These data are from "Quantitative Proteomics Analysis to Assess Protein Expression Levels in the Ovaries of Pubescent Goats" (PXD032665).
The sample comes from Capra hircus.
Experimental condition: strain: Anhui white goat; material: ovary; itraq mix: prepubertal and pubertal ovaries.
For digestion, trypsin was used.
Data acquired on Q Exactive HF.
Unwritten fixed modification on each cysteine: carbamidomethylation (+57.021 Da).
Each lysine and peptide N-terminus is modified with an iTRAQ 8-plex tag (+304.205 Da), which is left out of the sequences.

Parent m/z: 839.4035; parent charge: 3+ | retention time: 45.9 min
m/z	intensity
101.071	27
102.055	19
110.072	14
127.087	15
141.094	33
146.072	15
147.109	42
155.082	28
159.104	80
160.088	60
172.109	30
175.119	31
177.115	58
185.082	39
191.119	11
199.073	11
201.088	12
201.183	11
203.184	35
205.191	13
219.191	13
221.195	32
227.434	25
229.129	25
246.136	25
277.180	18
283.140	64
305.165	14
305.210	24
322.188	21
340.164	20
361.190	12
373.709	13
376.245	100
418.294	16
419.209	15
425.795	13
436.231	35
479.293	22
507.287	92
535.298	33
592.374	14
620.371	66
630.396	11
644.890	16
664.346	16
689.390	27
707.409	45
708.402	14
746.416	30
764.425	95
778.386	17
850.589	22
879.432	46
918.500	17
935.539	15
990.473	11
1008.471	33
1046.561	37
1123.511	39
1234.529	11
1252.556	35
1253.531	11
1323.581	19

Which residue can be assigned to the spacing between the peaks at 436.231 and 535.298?
The gap comes to 99.067. The residue that fits is valine (V), residue mass 99.068.

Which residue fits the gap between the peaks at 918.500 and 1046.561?
The residue mass of glutamine (Q) is 128.059, which matches the gap of 128.061.

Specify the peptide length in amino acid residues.
20 residues long.

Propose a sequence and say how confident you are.
AMLSGPGQFAEN[Deamidated]ETNEVNFR (99%)

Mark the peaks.
101.071: Q immonium; 102.055: E immonium; 127.087: internal-GP-CO; 155.082: internal-GP; 175.119: y1; 201.088: internal-AE; 283.140: internal-PGQ; 305.165: y2-NH3; 305.210: tag ion; 322.188: y2; 340.164: internal-GPGQ; 361.190: internal-VNF; 376.245: b1; 419.209: y3-NH3; 436.231: y3; 479.293: a2; 507.287: b2; 535.298: y4; 592.374: a3; 620.371: b3; 664.346: y5; 689.390: b4-H2O; 707.409: b4; 746.416: b5-H2O; 764.425: b5; 778.386: y6; 879.432: y7; 918.500: b7; 990.473: y8-H2O; 1008.471: y8; 1046.561: b8; 1123.511: y9; 1234.529: y10-H2O; 1252.556: y10; 1323.581: y11